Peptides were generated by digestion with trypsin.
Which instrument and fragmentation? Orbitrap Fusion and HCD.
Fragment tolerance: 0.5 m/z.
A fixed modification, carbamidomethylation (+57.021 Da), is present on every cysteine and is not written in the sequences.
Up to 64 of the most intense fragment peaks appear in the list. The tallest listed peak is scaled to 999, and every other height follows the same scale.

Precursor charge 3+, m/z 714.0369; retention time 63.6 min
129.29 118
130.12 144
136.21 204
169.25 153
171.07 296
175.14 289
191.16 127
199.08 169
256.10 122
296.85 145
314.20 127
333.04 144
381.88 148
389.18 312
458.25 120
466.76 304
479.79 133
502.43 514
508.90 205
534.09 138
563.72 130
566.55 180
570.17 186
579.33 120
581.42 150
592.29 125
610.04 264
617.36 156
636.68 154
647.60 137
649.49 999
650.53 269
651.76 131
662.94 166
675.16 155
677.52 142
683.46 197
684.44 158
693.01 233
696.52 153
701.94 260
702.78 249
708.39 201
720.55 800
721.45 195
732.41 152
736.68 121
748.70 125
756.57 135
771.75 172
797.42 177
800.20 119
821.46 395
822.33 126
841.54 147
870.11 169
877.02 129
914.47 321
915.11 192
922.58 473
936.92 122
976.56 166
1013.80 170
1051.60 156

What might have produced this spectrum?
IGPTKGENYEETTAFLTLR
Confidence: 99%
Other candidates: none found

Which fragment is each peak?
immonium Y 136.21
b2 171.07
y1 175.14
y3 389.18
y4 502.43
b11^2 610.04
y5 649.49
y5 isotope 650.53
b7 683.46
precursor-18^3 708.39
y6 720.55
y6 isotope 721.45
b8 797.42
y7 821.46
y7 isotope 822.33
y8 922.58
y16^2 936.92
y9 1051.60